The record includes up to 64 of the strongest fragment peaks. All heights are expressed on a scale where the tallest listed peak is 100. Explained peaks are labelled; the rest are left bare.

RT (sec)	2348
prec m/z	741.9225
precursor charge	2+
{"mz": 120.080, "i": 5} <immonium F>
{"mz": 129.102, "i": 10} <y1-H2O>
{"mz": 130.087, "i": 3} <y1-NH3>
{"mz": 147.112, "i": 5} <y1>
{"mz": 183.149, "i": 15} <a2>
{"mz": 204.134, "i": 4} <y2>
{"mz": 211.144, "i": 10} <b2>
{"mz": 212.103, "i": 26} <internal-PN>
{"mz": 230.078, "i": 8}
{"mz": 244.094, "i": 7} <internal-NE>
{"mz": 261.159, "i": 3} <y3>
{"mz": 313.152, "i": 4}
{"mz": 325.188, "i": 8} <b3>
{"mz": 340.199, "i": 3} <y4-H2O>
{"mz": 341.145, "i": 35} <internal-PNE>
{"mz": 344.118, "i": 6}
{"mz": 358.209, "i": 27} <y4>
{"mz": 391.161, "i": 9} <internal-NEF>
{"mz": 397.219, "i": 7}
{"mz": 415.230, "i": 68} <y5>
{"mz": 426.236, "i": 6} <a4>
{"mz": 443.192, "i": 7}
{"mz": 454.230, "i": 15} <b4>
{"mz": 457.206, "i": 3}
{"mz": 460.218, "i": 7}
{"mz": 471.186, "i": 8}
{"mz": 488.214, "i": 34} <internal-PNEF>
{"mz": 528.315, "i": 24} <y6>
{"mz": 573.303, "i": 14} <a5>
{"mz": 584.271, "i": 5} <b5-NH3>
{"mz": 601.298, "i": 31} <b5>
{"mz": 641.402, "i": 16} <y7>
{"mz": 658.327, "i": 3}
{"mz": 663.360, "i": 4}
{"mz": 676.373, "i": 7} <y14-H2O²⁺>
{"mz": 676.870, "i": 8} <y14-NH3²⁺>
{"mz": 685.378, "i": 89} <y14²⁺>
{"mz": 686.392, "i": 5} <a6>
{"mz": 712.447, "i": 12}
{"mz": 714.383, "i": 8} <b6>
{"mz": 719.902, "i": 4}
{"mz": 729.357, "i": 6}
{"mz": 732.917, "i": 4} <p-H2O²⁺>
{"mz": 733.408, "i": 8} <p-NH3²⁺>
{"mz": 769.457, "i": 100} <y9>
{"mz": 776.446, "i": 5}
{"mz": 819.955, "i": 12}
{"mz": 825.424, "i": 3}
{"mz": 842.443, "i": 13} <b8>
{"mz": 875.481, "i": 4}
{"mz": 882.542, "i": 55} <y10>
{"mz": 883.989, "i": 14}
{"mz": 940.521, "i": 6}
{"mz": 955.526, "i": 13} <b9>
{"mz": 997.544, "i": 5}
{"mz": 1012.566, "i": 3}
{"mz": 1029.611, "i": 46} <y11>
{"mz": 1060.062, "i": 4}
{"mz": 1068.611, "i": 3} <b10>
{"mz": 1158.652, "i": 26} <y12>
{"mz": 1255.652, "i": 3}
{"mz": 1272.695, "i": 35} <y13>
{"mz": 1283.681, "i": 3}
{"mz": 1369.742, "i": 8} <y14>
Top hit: IPNEFIGALIGPGGK
How sure: 0.99
PTMs: none; Chemical formula: C69H111N17O19; Intensity explained: 85%; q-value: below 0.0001; Protein's organism: Cellulophaga lytica; Stretches of unproven order: G7-A8

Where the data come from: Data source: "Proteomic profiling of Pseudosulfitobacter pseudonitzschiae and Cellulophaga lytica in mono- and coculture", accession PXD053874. Species in the dataset: Cellulophaga lytica and Pseudosulfitobacter pseudonitzschiae. Sample conditions: material: cells from agar colonies; medium: RMAR agar (1.2% agar). Cleavage enzyme: trypsin. Instrument: Orbitrap Exploris 480, HCD.